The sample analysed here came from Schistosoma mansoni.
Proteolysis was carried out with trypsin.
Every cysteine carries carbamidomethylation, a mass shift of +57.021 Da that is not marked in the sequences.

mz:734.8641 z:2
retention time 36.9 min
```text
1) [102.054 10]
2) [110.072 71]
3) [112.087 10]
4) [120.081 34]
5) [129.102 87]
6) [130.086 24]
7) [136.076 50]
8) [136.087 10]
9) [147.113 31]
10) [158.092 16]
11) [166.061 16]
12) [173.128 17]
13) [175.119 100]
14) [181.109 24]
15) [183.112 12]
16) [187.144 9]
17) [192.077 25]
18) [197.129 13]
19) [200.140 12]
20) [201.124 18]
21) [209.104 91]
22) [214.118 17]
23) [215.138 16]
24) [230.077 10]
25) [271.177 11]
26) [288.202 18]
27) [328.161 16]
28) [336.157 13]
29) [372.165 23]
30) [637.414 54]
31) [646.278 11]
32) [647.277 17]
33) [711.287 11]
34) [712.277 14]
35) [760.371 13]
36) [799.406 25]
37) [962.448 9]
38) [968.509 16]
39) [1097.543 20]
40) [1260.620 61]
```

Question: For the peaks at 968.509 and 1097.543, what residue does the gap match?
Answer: A difference of 129.034 is observed; it matches glutamate (E), residue mass 129.043.

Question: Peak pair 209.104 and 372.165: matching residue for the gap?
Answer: The observed gap, 163.061, agrees with the residue mass of tyrosine (Y), 163.063.

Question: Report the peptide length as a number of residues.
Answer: 12 residues in total.

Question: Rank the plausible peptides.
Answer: AHYEESDHLVIR (almost certain, 99%)

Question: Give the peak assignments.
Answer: 175.119 y1 | 288.202 y2 | 637.414 y5 | 968.509 y8 | 1097.543 y9 | 1260.620 y10 | 209.104 b2 | 372.165 b3 | 158.092 y1-NH3 | 271.177 y2-NH3 | 181.109 a2 | 102.054 Imm-E | 110.072 Imm-H | 112.087 Imm-R-NH3 | 136.076 Imm-Y

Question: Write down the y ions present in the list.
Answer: y1, y2, y5, y8, y9 and y10.